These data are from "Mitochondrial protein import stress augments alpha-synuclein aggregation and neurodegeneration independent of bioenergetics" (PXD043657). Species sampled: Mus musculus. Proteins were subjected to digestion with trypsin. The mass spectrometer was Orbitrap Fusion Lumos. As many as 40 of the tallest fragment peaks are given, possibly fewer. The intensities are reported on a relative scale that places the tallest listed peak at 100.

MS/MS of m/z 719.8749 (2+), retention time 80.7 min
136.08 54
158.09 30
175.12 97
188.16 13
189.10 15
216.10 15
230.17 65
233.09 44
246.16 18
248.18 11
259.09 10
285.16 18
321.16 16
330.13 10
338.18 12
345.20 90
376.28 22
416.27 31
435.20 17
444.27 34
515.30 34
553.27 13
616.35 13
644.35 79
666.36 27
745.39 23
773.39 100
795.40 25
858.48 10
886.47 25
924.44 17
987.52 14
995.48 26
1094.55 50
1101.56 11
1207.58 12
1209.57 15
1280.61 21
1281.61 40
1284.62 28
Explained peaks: y1 +R (175.12) | y2 +Y (338.18) | y4 +TN (553.27) | y5 +I (666.36) | y6 +E (795.40) | y7 +E (924.44) | y8 +A (995.48) | y9 +V (1094.55) | b1 +[TMT6plex]-D (345.20) | b2 +V (444.27) | b3 +A (515.30) | b4 +E (644.35) | b5 +E (773.39) | b6 +I (886.47) | b7 +T (987.52) | b8 +N (1101.56) | y1-17 (158.09) | y2-17 (321.16) | y3-17 (435.20) | a2 (416.27) | a4 (616.35) | a5 (745.39) | a6 (858.48) | internal TN (216.10) | internal EE (259.09) | internal AEE (330.13) | Imm-Y (136.08) | cleaved tag (230.17)
Best candidate: [TMT6plex]-DVAEEITNYR, probability 99%
Chemical formula: C59[13C]4H100N15[15N]O22; Source protein: Spectrin beta chain, non-erythrocytic 1 (Sptbn1, Q62261); Protein positions: 788-797; Species: Mus musculus; Measured neutral mass: 1437.735 Da; Residues whose order the peaks leave open: none